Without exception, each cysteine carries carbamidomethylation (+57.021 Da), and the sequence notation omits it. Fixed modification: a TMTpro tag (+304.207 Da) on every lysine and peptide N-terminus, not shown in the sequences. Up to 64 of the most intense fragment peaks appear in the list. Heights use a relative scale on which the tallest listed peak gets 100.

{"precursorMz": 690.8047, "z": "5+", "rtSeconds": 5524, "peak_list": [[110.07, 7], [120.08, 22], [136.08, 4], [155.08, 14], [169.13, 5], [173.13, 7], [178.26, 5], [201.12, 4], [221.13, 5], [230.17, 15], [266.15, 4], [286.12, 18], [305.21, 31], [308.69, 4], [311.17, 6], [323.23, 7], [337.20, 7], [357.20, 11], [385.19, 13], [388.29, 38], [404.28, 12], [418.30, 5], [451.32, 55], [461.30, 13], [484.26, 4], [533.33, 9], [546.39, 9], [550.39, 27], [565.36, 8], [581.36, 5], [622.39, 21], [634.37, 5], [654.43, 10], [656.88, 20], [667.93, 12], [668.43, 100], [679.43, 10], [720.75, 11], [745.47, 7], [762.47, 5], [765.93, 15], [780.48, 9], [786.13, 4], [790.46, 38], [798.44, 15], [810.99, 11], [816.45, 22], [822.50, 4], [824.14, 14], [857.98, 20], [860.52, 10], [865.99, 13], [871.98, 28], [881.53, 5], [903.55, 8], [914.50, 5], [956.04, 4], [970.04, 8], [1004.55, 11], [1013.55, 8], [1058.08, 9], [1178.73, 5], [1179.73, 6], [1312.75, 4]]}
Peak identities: no assignments
Putative peptide: not identified
Precursor neutral mass: 3448.987 Da

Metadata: Taxon: Mus musculus. Sample details: material: heart. Peptides were generated by digestion with trypsin. Fragmentation: HCD; instrument: Orbitrap Fusion Lumos.